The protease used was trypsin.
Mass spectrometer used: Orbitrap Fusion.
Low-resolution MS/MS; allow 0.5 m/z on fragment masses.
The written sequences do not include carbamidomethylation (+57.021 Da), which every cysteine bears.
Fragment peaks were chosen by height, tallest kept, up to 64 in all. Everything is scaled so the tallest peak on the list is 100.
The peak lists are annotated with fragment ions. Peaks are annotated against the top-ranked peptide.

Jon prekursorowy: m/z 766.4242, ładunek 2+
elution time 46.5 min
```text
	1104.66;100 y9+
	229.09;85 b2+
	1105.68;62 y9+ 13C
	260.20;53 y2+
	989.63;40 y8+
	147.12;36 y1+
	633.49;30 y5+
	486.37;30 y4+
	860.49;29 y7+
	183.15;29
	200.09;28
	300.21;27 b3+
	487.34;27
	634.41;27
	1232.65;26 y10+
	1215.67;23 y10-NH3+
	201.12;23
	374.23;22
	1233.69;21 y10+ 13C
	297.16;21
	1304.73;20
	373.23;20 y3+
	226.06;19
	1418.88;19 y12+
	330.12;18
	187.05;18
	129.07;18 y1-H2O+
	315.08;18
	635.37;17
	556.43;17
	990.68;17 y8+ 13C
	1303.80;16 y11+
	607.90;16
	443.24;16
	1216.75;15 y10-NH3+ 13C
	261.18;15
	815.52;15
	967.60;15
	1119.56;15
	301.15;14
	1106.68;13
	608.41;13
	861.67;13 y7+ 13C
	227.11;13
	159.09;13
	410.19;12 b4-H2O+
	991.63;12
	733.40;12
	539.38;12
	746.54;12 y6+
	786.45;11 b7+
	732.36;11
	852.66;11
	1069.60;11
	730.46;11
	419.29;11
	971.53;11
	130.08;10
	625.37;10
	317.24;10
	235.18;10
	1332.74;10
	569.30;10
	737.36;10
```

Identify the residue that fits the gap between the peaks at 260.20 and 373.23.
It works out to 113.03, which fits leucine or isoleucine (L/I) (residue mass 113.08).

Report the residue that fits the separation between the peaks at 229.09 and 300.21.
The interval measures 71.12 and matches alanine (A), residue mass 71.04.

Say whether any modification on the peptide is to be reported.
No, none to report.

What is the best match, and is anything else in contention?
LDAQDENLFLILK [firm]

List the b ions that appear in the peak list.
b2, b3 and b7.